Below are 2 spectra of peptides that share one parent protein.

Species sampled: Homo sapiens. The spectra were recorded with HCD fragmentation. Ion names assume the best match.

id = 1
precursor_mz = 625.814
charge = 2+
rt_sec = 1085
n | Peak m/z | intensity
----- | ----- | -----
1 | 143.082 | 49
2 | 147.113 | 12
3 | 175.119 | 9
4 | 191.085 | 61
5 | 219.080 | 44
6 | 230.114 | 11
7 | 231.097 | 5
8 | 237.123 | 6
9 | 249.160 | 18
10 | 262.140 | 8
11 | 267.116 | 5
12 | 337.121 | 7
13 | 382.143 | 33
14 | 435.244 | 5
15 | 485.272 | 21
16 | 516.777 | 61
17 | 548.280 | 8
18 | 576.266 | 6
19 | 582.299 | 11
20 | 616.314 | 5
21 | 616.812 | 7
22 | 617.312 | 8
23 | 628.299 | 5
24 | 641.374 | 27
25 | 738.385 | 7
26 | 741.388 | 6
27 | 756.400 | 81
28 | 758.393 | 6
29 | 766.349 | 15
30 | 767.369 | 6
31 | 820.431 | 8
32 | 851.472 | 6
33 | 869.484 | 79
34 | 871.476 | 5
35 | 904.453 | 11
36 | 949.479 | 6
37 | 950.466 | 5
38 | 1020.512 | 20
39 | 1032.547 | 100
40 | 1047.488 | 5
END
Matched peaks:
147.113,y1 +K
485.272,y5
641.374,y6 +R
756.400,y7 +D
869.484,y8 +I
435.244,y8++
1032.547,y9 +Y
516.777,y9++
582.299,y10++ +M
219.080,b2 +SM
382.143,b3 +Y
766.349,b6 +IDR
1047.488,b9 +PPS
738.385,y7-H2O
851.472,y8-H2O
191.085,a2
616.812,precursor-H2O++
548.280,int(YIDR)
617.312,precursor-H2O++ M+1
Interpretation: SMYIDRPPSGK
Reliability: near certain

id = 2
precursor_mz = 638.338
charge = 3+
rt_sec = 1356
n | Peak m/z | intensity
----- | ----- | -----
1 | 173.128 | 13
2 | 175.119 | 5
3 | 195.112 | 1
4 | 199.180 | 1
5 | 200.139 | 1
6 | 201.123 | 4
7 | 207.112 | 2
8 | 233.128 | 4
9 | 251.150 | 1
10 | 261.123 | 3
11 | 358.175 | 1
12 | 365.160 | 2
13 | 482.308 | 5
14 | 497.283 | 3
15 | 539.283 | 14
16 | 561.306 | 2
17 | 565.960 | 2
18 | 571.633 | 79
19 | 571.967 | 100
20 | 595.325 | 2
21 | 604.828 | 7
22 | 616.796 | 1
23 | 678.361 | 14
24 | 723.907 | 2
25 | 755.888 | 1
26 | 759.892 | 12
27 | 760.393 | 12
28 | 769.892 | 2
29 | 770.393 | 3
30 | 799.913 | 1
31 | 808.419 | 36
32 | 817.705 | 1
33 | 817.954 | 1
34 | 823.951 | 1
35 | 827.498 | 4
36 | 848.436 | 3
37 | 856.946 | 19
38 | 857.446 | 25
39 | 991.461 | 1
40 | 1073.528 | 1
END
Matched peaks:
175.119,y1 +R
482.308,y4 +PPI
497.283,y9++
561.306,y10++ +Q
604.828,y11++ +S
678.361,y12++ +F
759.892,y13++ +Y
808.419,y14++ +P
539.283,y14+++
856.946,y15++ +P
571.633,y15+++
201.123,b2 +SL
799.913,y14-NH3++
848.436,y15-NH3++
173.128,a2
358.175,int(PPY)
571.967,y15+++ M+1
760.393,y13++ M+1
857.446,y15++ M+1
Interpretation: SLPPYFSQGPSNRPPIR
Reliability: near certain

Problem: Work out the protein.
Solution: Lymphocyte cytosolic protein 2 (LCP2, Q13094).

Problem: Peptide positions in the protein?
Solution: SMYIDRPPSGK (171-181), SLPPYFSQGPSNRPPIR (376-392).

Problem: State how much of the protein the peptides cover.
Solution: covered=28; length=533 residues; coverage=5%